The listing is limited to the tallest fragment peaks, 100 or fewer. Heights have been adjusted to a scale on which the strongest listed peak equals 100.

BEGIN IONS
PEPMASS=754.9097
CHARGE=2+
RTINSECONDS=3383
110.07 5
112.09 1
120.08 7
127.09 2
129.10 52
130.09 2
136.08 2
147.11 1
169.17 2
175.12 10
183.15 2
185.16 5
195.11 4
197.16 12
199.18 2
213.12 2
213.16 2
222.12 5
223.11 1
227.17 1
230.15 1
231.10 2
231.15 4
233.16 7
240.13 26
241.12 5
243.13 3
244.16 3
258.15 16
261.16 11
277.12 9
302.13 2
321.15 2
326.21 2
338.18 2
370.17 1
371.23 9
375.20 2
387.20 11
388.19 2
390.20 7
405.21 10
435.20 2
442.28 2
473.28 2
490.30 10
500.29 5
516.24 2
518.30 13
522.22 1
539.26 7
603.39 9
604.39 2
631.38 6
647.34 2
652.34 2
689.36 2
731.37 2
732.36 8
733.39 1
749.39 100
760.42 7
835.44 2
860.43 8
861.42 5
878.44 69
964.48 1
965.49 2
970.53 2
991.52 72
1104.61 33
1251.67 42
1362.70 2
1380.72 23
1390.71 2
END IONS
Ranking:
1. KEFLIEPISNYR 99%
Modifications: none
Calculated mass: 1507.8035 Da
Mass error: +0.9 ppm
Protein match: Myosin motor domain-containing protein (DPMN_026642, A0A9D4RDQ0)
Residues: 198-209
Organism: Dreissena polymorpha
Measured neutral mass: 1507.805 Da
Peak labels: 175.12 [y1 +R], 338.18 [y2 +Y], 539.26 [y4 +SN], 652.34 [y5 +I], 749.39 [y6 +P], 375.20 [y6(2+)], 878.44 [y7 +E], 991.52 [y8 +I], 1104.61 [y9 +L], 1251.67 [y10 +F], 1380.72 [y11 +E], 258.15 [b2 +KE], 405.21 [b3 +F], 518.30 [b4 +L], 631.38 [b5 +I], 760.42 [b6 +E], 321.15 [y2-NH3], 435.20 [y3-NH3], 732.36 [y6-NH3], 860.43 [y7-H2O], 861.42 [y7-NH3], 1362.70 [y11-H2O], 240.13 [b2-H2O], 241.12 [b2-NH3], 387.20 [b3-H2O], 388.19 [b3-NH3], 500.29 [b4-H2O], 230.15 [a2], 490.30 [a4], 199.18 [int. LI-CO], 227.17 [int. LI], 233.16 [int. FL-CO], 243.13 [int. IE], 261.16 [int. FL], 277.12 [int. EF], 390.20 [int. EFL], 112.09 [imm R-NH3], 120.08 [imm F], 136.08 [imm Y]

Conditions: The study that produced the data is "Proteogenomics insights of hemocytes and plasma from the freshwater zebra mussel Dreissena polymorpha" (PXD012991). Sample from Dreissena polymorpha. Digest: trypsin. Acquired on Q Exactive.